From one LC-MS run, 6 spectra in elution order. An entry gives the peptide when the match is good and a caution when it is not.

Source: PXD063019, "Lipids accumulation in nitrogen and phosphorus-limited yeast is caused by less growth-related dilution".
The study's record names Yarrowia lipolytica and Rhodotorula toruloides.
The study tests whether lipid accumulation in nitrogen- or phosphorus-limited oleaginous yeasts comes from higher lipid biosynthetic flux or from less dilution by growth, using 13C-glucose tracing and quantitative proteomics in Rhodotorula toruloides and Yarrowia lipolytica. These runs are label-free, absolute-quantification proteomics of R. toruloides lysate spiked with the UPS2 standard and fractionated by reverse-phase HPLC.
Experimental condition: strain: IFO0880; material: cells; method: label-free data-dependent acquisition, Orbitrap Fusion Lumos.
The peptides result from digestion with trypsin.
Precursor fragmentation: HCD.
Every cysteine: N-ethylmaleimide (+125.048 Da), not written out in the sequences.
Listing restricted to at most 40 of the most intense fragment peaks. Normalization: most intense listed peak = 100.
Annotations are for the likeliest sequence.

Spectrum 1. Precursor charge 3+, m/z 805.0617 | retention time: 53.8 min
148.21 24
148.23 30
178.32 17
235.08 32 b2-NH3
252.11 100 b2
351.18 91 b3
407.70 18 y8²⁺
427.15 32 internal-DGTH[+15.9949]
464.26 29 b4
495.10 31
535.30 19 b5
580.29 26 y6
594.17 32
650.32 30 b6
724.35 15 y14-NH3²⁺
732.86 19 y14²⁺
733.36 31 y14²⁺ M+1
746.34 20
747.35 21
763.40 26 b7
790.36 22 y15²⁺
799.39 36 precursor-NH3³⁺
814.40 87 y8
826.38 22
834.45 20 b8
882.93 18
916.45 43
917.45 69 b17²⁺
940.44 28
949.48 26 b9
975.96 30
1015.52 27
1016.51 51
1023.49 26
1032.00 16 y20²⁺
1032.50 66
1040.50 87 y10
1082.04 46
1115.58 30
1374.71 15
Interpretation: NHVLADLADGTH[+15.9949]IPEPHASTSSK
Conf.: leaning

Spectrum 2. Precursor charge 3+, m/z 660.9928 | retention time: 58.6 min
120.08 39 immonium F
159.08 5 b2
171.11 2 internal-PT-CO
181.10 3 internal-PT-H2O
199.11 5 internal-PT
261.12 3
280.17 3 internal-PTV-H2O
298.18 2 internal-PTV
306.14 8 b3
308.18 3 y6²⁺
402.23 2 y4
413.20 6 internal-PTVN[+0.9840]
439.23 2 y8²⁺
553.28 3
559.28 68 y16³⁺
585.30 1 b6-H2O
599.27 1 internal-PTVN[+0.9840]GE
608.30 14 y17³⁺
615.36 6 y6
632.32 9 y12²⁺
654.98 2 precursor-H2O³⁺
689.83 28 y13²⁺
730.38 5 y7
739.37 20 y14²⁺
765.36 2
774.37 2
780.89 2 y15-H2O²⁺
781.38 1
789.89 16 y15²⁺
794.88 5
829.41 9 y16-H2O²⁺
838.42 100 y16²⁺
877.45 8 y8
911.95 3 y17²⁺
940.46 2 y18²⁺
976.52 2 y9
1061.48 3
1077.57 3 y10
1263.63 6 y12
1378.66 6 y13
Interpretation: TGFPTVN[+0.9840]GETVFDGRPSAK
Conf.: confident
Mods: deamidation on N7
Chemical formula: C87H133N23O30
Monoisotopic mass: 1979.9589 Da
Bonds covered: 13 of 18
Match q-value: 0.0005

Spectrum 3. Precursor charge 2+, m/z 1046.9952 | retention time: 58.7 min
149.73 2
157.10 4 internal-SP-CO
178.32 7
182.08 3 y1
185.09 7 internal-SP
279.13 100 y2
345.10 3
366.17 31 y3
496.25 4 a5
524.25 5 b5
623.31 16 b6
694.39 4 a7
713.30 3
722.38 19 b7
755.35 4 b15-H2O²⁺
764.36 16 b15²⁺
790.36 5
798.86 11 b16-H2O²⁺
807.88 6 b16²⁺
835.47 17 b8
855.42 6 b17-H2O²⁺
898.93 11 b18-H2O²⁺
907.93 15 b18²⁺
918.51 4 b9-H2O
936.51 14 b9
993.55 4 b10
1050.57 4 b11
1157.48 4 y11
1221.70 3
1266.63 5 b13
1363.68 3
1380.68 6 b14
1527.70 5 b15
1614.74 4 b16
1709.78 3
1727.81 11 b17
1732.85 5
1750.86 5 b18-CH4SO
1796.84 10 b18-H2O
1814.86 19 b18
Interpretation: LGESHVVLTGGTDNM[+15.9949]SLSPY
Conf.: confident
Mods: oxidation on M15
Chemical formula: C89H141N23O33S
Monoisotopic mass: 2091.9783 Da
Bonds covered: 14 of 19
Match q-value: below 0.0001

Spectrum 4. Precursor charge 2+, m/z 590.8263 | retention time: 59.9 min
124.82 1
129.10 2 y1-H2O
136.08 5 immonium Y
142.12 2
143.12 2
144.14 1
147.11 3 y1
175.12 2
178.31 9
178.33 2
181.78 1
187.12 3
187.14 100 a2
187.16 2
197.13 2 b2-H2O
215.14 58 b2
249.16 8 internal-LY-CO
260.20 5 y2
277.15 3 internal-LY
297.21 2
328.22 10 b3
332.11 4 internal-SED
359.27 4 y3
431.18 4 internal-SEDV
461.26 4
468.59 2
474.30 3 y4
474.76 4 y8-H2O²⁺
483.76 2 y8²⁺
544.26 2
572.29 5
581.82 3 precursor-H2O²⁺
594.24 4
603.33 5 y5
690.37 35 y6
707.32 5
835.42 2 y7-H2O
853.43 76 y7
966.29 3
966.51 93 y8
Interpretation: TLLYSEDVLK
Conf.: confident
Mods: none
Chemical formula: C54H89N11O18
Monoisotopic mass: 1179.6387 Da
Bonds covered: 8 of 9
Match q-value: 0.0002

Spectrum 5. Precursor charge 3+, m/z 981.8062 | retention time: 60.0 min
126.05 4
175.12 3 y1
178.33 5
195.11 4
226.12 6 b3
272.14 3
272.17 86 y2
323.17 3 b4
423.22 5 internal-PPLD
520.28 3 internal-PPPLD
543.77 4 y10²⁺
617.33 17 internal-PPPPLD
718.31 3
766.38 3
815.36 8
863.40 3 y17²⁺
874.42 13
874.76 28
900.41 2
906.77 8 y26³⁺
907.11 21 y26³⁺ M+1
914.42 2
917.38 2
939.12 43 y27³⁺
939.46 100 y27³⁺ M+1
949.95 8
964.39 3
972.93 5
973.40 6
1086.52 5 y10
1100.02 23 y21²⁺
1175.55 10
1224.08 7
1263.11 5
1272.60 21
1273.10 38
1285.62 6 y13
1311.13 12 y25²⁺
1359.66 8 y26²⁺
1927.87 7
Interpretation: GAPPPPLDPYGRPPMDAGAPPPSSAYDPR
Conf.: fairly confident
Mods: none
Chemical formula: C132H195N35O40S
Monoisotopic mass: 2942.4021 Da
Bonds covered: 9 of 28
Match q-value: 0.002

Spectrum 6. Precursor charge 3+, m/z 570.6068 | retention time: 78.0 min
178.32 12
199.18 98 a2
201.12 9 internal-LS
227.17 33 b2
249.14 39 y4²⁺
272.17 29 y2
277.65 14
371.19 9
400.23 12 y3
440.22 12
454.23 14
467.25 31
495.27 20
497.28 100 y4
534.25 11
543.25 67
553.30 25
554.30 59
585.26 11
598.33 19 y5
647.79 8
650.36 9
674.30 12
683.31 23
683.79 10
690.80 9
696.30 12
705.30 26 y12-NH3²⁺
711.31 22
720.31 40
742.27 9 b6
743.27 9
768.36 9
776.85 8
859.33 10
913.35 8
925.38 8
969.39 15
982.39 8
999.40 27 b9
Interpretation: LLGEFELSGITPQPR, carrying an iron(III) ion in place of three protons (+52.911 Da) at an undetermined site
Conf.: fairly confident